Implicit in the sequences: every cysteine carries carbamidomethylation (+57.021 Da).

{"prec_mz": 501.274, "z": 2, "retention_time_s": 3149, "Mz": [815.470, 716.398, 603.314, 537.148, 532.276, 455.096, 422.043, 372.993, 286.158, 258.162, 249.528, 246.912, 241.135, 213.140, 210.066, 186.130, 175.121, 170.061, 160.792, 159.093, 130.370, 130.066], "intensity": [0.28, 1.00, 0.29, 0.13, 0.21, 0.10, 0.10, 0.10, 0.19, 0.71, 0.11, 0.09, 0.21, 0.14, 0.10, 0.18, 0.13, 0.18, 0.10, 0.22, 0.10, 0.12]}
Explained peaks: 175.121: y1 | 532.276: y4 | 603.314: y5 | 716.398: y6 | 815.470: y7 | 286.158: b2 | 258.162: a2 | 159.093: Imm-W
Best candidate: WVLAVEER
Certainty: 0.99
Close rivals: none found
PTMs: none | Molecular formula: C46H72N12O13 | Theoretical neutral mass: 1000.5342 Da | Matched intensity: 63% | Backbone bonds with an ion: 5 of 7 | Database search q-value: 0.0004 | Precursor neutral mass: 1000.533 Da | Order taken from the database: V5-E7

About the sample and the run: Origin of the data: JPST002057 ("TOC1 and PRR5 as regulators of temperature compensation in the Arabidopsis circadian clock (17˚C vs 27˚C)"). The sample was taken from Arabidopsis thaliana. The digesting enzyme was trypsin. Instrument and fragmentation method: Orbitrap Exploris 480, HCD.